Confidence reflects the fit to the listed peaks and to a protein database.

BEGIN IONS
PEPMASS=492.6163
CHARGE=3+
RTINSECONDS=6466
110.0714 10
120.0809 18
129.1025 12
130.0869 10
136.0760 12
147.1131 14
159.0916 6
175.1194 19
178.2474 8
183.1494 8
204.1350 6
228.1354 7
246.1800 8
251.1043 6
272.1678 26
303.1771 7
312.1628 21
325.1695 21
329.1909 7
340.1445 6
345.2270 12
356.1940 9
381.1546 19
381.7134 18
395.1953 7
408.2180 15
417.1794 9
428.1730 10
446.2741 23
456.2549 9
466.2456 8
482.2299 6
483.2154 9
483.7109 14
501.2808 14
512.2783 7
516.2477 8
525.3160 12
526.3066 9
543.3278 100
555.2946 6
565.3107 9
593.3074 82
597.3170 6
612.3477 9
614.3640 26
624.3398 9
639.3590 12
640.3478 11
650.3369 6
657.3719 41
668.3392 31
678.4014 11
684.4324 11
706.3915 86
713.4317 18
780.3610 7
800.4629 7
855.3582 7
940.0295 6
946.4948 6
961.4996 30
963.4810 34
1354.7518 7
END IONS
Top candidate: DAHGIVLINPTGLR
Est. probability: 0.99
PTMs: none
Formula: C65H110N20O19
Calculated monoisotopic mass: 1474.8256 Da
Explained intensity: 48%
Bonds covered: 8 of 13
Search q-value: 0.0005
Taxon: Caenorhabditis elegans
Peak annotations: 110.0714 H immonium, 175.1194 y1+, 228.1354 internal-IN, 272.1678 y5++, 329.1909 y6++, 345.2270 y3+, 381.1546 b4+, 446.2741 y4+, 525.3160 y5-H2O+, 526.3066 y5-NH3+, 543.3278 y5+, 565.3107 a6+, 593.3074 b6+, 639.3590 y6-H2O+, 640.3478 y6-NH3+, 657.3719 y6+, 678.4014 a7+, 706.3915 b7+

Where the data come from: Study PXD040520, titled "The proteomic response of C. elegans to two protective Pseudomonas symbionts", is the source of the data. The sample derives from Caenorhabditis elegans. About 1,500 worms per replicate were lysed with SDS/guanidinium buffer, sonicated with glass beads, reduced, alkylated and digested by SP3. Label-free DDA HCD nanoLC-MS/MS used a 2 h gradient on a 50 cm C18 column with an Orbitrap Fusion Lumos. Recorded for this sample: material: whole body; genotype: wild type; treatment: Escherichia coli OP50 (control); time: 12 h post L4 (young adult); medium: peptone-free medium plates. The protease here was trypsin. These are HCD spectra acquired on Orbitrap Fusion Lumos.